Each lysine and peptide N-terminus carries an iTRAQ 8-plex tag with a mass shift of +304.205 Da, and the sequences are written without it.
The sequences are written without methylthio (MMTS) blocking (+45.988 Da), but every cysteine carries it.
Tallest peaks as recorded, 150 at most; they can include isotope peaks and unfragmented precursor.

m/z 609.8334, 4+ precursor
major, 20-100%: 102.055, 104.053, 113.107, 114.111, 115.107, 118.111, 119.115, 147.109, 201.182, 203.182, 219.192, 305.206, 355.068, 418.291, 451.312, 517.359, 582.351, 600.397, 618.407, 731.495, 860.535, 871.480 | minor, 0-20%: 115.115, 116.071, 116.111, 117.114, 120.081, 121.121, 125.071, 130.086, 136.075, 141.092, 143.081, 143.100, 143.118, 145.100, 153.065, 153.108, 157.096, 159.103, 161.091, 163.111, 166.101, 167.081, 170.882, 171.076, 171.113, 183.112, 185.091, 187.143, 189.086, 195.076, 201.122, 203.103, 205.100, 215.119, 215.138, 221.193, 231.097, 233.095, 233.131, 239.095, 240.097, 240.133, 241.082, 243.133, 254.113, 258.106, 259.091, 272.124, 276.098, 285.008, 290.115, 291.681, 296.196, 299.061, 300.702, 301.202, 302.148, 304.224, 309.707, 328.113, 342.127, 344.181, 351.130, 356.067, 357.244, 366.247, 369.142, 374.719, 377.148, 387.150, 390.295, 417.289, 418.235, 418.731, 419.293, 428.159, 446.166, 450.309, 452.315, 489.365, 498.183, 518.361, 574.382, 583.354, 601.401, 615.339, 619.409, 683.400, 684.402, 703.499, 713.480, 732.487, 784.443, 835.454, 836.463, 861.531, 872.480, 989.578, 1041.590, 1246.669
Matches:
* LVTLEETSSMGISTTMK: tentative, 50%
* LVTLEESSTMGISTTMK: tentative, 50%
Precursor neutral mass: 2435.304 Da
Ions assigned, assuming the first: y1 (451.312), y2 (582.351), y2^2+ (291.681), y3 (683.400), y4 (784.443), y5 (871.480), y7 (1041.590), b1 (418.291), b2 (517.359), b3 (618.407), b4 (731.495), b5 (860.535), b6 (989.578), b3-H2O (600.397), b4-H2O (713.480), b9-H2O (1246.669), a1 (390.295), a2 (489.365), a4 (703.499), internal GI-CO (143.118), internal TS-CO (161.091), internal TS-H2O (171.076), internal GI (171.113), internal VT-H2O (183.112), internal TT-H2O (185.091), internal TL-CO (187.143), internal TS (189.086), internal VT (201.122), internal TT (203.103), internal TM-CO (205.100), internal TL (215.138), internal ET (231.097), internal TM (233.095), internal EE-H2O (241.082), internal LE (243.133), internal EE (259.091), internal SMG (276.098), internal MGI (302.148), internal TLE (344.181), E immonium (102.055), M immonium (104.053), tag reporter (113.107), tag reporter (114.111), tag reporter (115.107), tag reporter (115.115), tag reporter (116.111), tag reporter (117.114), tag reporter (118.111), tag reporter (119.115), tag reporter (121.121), b1 isotope (419.293), y1 isotope (452.315), b2 isotope (518.361), y2 isotope (583.354), b3-H2O isotope (601.401), b3 isotope (619.409), y3 isotope (684.402), b5 isotope (861.531), y5 isotope (872.480)

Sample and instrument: The sample was prepared from Trichinella pseudospiralis. Sample conditions: material: excretory-secretory products of muscle larvae; time: muscle larva stage; isolates mixed: USA, Australia, Russia (2 channels each). Digestion of the proteins employed trypsin. The experiment used Q Exactive as its mass spectrometer.